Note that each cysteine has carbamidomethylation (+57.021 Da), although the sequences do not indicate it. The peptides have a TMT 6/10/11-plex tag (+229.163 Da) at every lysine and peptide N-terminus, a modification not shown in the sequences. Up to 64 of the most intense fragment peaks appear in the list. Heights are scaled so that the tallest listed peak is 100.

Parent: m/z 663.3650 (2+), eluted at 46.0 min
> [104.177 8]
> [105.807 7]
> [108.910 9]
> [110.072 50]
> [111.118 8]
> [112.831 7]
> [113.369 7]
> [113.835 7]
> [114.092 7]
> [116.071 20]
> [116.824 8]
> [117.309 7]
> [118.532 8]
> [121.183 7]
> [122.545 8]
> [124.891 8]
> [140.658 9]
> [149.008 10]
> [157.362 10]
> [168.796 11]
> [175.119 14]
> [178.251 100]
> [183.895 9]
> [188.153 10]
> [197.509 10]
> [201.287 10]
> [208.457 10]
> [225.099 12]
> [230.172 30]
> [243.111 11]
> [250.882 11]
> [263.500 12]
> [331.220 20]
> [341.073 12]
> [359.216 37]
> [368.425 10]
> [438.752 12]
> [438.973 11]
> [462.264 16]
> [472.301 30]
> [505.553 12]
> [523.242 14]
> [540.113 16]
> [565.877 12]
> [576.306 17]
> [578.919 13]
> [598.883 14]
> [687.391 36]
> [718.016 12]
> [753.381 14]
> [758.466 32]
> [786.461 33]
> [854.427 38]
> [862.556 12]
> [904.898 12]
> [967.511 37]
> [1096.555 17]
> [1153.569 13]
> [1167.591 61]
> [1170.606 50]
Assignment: EITGGVHGGNR
Reliability: 0.99
Modified residues: only the fixed ones; Formula: C52[13C]4H93N18[15N]O18; Calculated mass: 1324.7051 Da; Matched intensity: 39%; Backbone bonds with an ion: 7 of 10; Protein match: Urocanate reductase (Dhaf_4309, B8FUP4); Position in protein: 450-460; Specificity: one end was not made by the enzyme
Fragment ions:
110.072  Imm-H
175.119  y1
230.172  tag ion
331.220  a1
359.216  b1
462.264  b7^2+
472.301  b2
523.242  y5-NH3
576.306  b10^2+
687.391  b5
753.381  y8
758.466  a6
786.461  b6
854.427  y9
967.511  y10

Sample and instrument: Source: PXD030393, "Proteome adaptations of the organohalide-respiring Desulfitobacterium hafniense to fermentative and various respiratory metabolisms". The sample is from Desulfitobacterium hafniense DCB-2. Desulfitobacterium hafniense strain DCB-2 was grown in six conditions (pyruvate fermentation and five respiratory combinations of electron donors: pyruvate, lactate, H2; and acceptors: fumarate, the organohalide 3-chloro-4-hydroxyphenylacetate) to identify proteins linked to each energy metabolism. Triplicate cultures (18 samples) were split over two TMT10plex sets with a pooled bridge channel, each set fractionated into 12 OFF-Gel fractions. Experimental condition: strain: DCB-2; material: cells; extract: OFF-Gel peptide fraction; fraction: 10. Digestion enzyme: trypsin. Setup: Orbitrap Fusion Lumos, HCD.